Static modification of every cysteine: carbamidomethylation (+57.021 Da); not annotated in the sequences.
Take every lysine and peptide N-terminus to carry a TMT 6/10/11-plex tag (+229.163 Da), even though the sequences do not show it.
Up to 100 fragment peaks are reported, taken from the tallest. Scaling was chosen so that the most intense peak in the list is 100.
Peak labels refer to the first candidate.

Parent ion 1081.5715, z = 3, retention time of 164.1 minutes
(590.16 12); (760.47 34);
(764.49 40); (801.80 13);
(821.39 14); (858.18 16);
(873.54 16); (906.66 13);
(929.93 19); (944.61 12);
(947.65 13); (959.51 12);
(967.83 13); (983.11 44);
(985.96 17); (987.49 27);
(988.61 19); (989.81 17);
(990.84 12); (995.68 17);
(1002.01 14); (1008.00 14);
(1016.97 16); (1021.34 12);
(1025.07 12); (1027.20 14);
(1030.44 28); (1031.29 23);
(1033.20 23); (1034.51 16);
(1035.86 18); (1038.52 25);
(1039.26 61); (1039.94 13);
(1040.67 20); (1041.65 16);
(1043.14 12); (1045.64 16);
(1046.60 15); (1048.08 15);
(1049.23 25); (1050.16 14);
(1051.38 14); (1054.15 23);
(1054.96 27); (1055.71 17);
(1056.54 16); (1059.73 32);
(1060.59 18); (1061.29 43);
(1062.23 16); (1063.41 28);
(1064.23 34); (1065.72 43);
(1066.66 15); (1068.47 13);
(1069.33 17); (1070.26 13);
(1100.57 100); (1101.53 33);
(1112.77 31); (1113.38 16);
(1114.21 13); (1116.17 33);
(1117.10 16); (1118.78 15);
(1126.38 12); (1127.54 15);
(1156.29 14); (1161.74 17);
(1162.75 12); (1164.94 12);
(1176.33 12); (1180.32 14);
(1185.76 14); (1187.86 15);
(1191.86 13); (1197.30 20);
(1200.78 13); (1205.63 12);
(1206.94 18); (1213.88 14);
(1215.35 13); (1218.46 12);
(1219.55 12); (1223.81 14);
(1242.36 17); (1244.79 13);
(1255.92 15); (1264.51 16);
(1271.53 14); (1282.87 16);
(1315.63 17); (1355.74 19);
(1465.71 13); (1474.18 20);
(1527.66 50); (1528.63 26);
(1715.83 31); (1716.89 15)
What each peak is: 590.16 [y5] | 760.47 [y7] | 764.49 [y15^2] | 873.54 [y8] | 944.61 [y9] | 987.49 [b8] | 988.61 [b8+i] | 1059.73 [y10] | 1060.59 [y10+i] | 1100.57 [b9] | 1101.53 [b9+i] | 1185.76 [b21^2] | 1242.36 [b22^2] | 1527.66 [y15] | 1528.63 [y15+i] | 1715.83 [b14] | 1716.89 [b14+i]
Best candidate: SNLVGMGVIPLEYLPGENADALGLTGQER 90%
Chemical formula: C139[13C]4H233N36[15N]O46S
Precursor error: +2.2 ppm
Explained intensity: 25%
Backbone bonds with an ion: 8 of 28
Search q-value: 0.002
Protein: Cytoplasmic aconitate hydratase (ACO1, P21399)
Observed mass: 3241.693 Da

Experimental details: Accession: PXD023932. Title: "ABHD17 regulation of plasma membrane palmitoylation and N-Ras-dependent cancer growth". Species sampled: Homo sapiens. Recorded for this sample: strain: OCI-AML3; material: cells. The peptides come from proteins digested with trypsin. Note that fragmentation was by CID. Fragment masses are of low resolution, good to about 0.5 m/z.